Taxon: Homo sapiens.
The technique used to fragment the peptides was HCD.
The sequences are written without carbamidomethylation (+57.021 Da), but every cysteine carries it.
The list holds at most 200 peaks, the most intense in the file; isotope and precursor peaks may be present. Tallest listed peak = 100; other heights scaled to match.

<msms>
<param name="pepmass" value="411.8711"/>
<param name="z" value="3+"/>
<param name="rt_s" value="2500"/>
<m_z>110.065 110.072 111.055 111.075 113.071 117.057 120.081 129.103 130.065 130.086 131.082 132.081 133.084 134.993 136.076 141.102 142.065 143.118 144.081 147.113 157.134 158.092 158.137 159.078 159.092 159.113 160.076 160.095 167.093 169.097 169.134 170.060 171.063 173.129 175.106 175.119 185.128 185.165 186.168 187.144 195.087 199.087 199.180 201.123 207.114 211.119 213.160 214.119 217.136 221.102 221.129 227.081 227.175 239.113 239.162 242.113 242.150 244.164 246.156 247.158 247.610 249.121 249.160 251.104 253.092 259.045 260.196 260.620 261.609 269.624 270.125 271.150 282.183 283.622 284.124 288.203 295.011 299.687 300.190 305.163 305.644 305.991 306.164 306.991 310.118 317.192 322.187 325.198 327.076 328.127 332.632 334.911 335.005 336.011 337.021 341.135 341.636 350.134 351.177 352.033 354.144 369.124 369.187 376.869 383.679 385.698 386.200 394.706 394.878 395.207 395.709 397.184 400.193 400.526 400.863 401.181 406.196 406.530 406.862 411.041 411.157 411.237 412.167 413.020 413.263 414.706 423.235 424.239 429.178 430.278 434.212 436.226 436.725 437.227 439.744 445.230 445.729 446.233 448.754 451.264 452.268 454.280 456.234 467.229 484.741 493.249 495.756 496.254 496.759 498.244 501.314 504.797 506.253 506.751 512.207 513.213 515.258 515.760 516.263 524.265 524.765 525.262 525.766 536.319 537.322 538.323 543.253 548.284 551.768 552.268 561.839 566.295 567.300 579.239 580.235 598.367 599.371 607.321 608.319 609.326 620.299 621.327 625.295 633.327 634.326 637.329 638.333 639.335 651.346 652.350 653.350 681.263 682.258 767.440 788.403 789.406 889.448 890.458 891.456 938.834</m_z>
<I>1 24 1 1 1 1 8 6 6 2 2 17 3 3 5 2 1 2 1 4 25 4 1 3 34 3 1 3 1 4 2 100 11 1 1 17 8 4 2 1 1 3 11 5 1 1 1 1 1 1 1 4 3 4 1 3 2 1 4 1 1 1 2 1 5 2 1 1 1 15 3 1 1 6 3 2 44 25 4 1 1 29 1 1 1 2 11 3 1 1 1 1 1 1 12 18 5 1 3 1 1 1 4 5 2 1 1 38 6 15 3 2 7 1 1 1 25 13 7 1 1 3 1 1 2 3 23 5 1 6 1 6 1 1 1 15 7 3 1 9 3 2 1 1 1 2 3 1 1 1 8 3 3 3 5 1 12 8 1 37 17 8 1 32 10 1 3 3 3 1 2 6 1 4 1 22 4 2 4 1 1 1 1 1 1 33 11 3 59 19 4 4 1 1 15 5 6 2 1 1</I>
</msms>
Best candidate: WGTTHDLTFR
Estimated probability: 99%
Chemical formula: C56H80N16O16 | Share of listed intensity explained: 39%
Fragment assignments: y5 (651.35), y6(2+) (394.71), y9(2+) (524.27), Imm-W (159.09), y4 (536.32), Imm-H (110.07), y3 (423.24), y5 13C (652.35), y1 (175.12), y9(2+) 13C (524.77), y7(2+) (445.23), y6 (788.40), y6(2+) 13C (395.21), y9-H2O(2+) (515.26), y2 (322.19), y4 13C (537.32), y9-H2O(2+) 13C (515.76), y9(2+) 13C2 (525.26), Imm-F (120.08), y7(2+) 13C (445.73), y7 (889.45), y7-H2O(2+) (436.23), y3 13C (424.24), y6 13C (789.41), y5 13C2 (653.35), y1-NH3 (158.09), y6(2+) 13C2 (395.71), y8(2+) (495.76), Imm-W 13C (160.10), y7(2+) 13C2 (446.23), y7 13C (890.46), b7-H2O(2+) (397.18), y2-NH3 (305.16), y8(2+) 13C (496.25), y7-H2O(2+) 13C (436.73), y4 13C2 (538.32), y9-H2O(2+) 13C2 (516.26), y9(2+) 13C3 (525.77), y8(2+) 13C2 (496.76), y7 13C2 (891.46), y7-H2O(2+) 13C2 (437.23), Imm-H 13C (111.08), y6-H2O(2+) (385.70)